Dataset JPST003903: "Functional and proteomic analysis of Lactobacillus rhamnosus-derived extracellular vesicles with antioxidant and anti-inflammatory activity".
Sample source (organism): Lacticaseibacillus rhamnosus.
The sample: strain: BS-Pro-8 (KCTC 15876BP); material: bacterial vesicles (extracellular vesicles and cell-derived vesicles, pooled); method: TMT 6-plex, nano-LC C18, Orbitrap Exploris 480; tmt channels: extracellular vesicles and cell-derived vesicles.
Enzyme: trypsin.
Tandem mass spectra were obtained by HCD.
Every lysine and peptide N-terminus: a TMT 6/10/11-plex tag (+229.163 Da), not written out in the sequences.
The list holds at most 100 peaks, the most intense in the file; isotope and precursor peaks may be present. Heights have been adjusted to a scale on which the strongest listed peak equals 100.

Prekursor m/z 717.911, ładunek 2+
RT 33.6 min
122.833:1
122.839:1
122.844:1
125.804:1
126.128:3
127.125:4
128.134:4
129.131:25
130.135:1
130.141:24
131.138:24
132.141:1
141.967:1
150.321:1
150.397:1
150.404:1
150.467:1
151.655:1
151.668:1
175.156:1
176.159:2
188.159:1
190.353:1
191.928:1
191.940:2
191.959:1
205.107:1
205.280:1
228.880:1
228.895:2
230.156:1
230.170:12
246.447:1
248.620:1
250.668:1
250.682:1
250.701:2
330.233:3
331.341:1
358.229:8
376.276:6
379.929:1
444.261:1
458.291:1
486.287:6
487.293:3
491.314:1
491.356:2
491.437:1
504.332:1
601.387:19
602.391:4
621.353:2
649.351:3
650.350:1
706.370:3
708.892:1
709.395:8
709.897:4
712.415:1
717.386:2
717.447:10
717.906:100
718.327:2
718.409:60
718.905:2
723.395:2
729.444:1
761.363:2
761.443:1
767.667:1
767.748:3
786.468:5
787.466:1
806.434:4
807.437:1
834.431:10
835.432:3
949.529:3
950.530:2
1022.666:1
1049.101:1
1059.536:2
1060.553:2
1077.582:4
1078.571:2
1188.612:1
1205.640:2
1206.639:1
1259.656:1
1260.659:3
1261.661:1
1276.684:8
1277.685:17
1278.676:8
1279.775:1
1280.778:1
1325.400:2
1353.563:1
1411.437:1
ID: QQYGQPQK (very high, 99%)
Elemental formula: C58[13C]8H105N15[15N]2O18
Calculated monoisotopic mass: 1433.8033 Da
Bond coverage: 7 of 7
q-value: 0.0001
Neutral mass: 1433.807 Da
Residues the ladder does not order: none
Fragment annotation:
| m/z | ion |
|---|---|
| 376.28 | y1 |
| 504.33 | y2 |
| 601.39 | y3 |
| 729.44 | y4 |
| 786.47 | y5 |
| 949.53 | y6 |
| 1077.58 | y7 |
| 358.23 | b1 |
| 486.29 | b2 |
| 649.35 | b3 |
| 706.37 | b4 |
| 834.43 | b5 |
| 1059.54 | b7 |
| 712.42 | y4-NH3 |
| 1060.55 | y7-NH3 |
| 330.23 | a1 |
| 458.29 | a2 |
| 621.35 | a3 |
| 806.43 | a5 |
| 709.40 | precursor-NH3^2 |
| 717.91 | precursor^2 |
| 230.17 | tag ion |
| 126.13 | reporter |
| 127.13 | reporter |
| 128.13 | reporter |
| 129.13 | reporter |
| 130.14 | reporter |
| 130.14 | reporter |
| 131.14 | reporter |
| 132.14 | reporter iso1 |
| 487.29 | b2 iso1 |
| 602.39 | y3 iso1 |
| 650.35 | b3 iso1 |
| 709.90 | precursor-NH3^2 iso1 |
| 718.41 | precursor^2 iso1 |
| 718.91 | precursor^2 iso2 |
| 787.47 | y5 iso1 |
| 807.44 | a5 iso1 |
| 835.43 | b5 iso1 |
| 950.53 | y6 iso1 |